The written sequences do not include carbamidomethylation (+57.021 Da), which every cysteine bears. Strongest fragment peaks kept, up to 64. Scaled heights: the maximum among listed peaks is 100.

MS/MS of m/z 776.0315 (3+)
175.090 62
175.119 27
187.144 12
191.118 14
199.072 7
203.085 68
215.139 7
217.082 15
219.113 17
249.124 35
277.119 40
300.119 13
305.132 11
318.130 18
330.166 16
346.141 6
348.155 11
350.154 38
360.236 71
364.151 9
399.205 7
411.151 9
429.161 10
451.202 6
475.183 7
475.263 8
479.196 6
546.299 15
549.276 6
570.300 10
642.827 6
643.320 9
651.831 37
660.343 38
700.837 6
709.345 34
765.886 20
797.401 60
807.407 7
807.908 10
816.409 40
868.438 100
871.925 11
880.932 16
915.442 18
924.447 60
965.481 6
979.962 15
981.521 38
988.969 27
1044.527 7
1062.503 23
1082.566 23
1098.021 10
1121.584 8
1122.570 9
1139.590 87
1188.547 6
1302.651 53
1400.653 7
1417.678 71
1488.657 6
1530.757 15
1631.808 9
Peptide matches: {"MAFESETIDYGTIAHNADGKR": "99%"}
Mods: none; Molecular formula: C99H152N28O35S; Calculated monoisotopic mass: 2325.0696 Da; Error: +1.3 ppm; Share of listed intensity explained: 95%; Bond coverage: 19 of 20; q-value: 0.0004; Precursor neutral mass: 2325.073 Da
Fragment ions:
y1 175.119
y3 360.236
y4 475.263
y5 546.299
y6 660.343
y7 797.401
y7++ 399.205
y8 868.438
y9 981.521
y10 1082.566
y11 1139.590
y11++ 570.300
y12 1302.651
y12++ 651.831
y13 1417.678
y13++ 709.345
y14 1530.757
y14++ 765.886
y15 1631.808
y15++ 816.409
y16++ 880.932
y17++ 924.447
y18++ 988.969
y19++ 1062.503
y20++ 1098.021
b2 203.085
b3 350.154
b4 479.196
y6-NH3 643.320
y11-H2O 1121.584
y11-NH3 1122.570
y12-H2O++ 642.827
y13-NH3 1400.653
y13-NH3++ 700.837
y15-H2O++ 807.407
y16-H2O++ 871.925
y17-H2O++ 915.442
y18-H2O++ 979.962
a2 175.090
a4 451.202
int. TI-CO 187.144
int. AF-CO 191.118
int. ES-H2O 199.072
int. TI 215.139
int. ES 217.082
int. AF 219.113
int. FE-CO 249.124
int. FE 277.119
int. SET-H2O 300.119
int. SET 318.130
int. TID 330.166
int. FES-H2O 346.141
int. AFE 348.155
int. FES 364.151
y15-H2O++ isotope 807.908

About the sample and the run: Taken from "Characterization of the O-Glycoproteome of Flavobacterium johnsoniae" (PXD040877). Source species: Flavobacterium johnsoniae UW101. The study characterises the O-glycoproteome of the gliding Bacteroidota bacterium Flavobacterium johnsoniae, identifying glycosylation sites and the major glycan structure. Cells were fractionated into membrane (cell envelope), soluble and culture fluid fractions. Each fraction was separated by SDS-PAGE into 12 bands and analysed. Conditions of this sample: strain: UW101; extract: SDS-PAGE gel bands, trypsin digest. Cleaved with trypsin. These spectra were measured on Orbitrap Fusion Lumos.